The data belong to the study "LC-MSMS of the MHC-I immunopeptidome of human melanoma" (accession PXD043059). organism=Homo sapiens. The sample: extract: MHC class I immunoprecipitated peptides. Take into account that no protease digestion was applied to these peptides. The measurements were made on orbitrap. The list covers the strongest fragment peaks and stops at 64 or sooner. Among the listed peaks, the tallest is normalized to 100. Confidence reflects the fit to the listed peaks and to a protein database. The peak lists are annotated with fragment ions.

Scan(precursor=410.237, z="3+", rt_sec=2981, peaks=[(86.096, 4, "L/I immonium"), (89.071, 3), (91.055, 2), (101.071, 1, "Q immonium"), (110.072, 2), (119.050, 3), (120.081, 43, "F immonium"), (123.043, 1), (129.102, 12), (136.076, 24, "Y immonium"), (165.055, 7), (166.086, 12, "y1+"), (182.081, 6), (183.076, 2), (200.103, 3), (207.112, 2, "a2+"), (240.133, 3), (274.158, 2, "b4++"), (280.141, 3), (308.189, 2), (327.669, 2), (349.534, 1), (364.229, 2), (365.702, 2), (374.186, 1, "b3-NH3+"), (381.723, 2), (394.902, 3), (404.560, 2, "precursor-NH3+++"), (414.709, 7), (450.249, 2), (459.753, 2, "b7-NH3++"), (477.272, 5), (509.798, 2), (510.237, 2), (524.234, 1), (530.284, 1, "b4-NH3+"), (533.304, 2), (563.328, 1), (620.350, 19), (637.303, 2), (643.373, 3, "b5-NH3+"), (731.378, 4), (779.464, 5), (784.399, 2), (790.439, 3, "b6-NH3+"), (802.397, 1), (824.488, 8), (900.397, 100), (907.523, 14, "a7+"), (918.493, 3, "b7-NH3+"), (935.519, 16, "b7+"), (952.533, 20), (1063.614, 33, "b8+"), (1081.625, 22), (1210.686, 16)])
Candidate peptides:
1. AYRRIFQKF (0.90)
Mods: none; Monoisotopic mass: 1227.6877 Da; Bond coverage: 3 of 8; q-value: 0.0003; Organism: Homo sapiens; Observed mass: 1227.689 Da; Order not fixed by the main ion series: A1-R4, I5-Q7